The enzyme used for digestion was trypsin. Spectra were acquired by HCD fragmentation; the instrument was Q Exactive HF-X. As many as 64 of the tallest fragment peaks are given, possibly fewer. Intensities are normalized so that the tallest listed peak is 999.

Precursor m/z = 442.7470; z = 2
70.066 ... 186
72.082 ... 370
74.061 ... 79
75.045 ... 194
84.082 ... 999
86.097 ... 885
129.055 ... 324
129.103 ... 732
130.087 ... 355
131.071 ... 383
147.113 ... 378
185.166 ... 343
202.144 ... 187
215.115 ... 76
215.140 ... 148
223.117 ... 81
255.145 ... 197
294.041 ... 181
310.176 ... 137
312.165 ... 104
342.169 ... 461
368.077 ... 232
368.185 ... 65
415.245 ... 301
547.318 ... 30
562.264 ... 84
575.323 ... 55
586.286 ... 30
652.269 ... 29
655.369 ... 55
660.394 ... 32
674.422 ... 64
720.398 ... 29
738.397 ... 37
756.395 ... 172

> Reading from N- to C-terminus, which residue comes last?
Lysine, K.

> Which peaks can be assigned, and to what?
84.082 [imm(K-NH3)], 86.097 [imm(L/I)], 129.103 [y1-H2O], 147.113 [y1], 130.087 [y1-NH3], 756.395 [y6], 310.176 [y2], 575.323 [b5], 586.286 [y4]

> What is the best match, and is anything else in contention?
KGLEFYK
Estimated probability: 0.95

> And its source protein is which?
High molecular weight rhoptry protein 3 (RhopH3, Q8I395), residues 846 to 852.

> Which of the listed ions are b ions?
b5.